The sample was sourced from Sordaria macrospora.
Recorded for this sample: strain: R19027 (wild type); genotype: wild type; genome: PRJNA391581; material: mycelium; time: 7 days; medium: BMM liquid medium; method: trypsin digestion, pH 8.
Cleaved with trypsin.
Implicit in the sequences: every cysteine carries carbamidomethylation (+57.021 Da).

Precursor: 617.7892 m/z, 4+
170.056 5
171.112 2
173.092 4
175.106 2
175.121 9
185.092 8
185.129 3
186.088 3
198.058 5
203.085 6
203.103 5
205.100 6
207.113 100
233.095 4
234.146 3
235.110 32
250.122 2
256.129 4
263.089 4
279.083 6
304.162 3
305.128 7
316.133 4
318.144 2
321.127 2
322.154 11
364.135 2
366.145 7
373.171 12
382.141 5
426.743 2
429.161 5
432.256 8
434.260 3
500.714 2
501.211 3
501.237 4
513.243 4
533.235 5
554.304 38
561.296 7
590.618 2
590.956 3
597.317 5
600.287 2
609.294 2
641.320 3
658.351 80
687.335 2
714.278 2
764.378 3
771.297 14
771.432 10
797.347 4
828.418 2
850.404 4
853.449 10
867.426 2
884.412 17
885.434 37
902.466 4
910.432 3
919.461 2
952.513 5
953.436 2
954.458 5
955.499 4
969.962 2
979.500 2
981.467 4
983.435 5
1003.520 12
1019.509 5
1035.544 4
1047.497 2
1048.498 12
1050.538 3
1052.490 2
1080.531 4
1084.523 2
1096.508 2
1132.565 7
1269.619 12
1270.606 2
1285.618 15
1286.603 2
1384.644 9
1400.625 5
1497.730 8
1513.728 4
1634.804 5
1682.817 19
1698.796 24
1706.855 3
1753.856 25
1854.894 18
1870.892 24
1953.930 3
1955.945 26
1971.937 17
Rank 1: SFM[Oxidation]MTTAGQIDHETMLPEKER
How sure: leaning
Other contenders: SFMM[Oxidation]TTAGQIDHETMLPEKER, doubtful
Protein: ATP-dependent 6-phosphofructokinase (SMACR_01314, A0A8S8ZWE2)
Position in protein: 434-454
Protein's organism: Sordaria macrospora
Precursor neutral mass: 2467.128 Da
Fragment matches for the leading candidate: 175.12 is y1 | 304.16 is y2 | 432.26 is y3 | 561.30 is y4 | 658.35 is y5 | 771.43 is y6 | 902.47 is y7 | 1003.52 is y8 | 1132.57 is y9 | 1269.62 is y10 | 1384.64 is y11 | 1497.73 is y12 | 1682.82 is y14 | 1753.86 is y15 | 1854.89 is y16 | 1955.95 is y17 | 235.11 is b2 | 382.14 is b3 | 641.32 is y5-NH3 | 969.96 is y17-NH3²⁺ | 318.14 is b3-CH4SO | 364.14 is b3-H2O | 207.11 is a2 | 173.09 is internal TA | 175.11 is internal TT-CO | 185.09 is internal TT-H2O | 186.09 is internal GQ | 203.10 is internal TT | 205.10 is internal MT-CO | 233.10 is internal MT | 279.08 is internal M[Oxidation]M